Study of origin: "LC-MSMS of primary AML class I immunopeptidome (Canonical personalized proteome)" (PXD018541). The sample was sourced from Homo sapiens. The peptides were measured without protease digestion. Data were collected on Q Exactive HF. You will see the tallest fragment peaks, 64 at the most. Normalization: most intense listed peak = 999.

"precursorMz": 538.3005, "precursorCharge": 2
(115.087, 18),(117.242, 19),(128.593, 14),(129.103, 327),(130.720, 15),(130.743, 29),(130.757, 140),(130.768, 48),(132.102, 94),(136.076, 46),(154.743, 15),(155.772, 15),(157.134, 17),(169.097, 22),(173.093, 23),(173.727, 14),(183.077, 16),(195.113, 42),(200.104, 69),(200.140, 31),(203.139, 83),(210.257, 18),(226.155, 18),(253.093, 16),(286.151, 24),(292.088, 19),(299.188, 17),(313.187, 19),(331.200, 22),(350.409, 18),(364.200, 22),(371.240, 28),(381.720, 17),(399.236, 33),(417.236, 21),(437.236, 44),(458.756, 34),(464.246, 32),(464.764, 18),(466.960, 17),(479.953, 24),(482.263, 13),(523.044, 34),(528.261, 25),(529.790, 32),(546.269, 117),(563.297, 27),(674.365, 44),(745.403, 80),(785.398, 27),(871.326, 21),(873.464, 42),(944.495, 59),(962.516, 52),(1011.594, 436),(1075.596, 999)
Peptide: ERIM(ox)KAQAL, confident
Modifications: oxidation on M4 | Calculated mass: 1074.5856 Da | Error: +0.8 ppm | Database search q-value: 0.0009 | Precursor neutral mass: 1074.586 Da
Peak labels: 1075.596 is prec, 546.269 is b4, 132.102 is y1, 203.139 is y2, 745.403 is b6, 944.495 is b8, 437.236 is b7^2, 674.365 is b5, 873.464 is b7, 399.236 is b3, 464.246 is b8-NH3^2, 529.790 is prec-NH3^2, 371.240 is a3, 528.261 is b4-H2O, 286.151 is b2, 364.200 is b6-H2O^2, 331.200 is y3, 313.187 is y3-H2O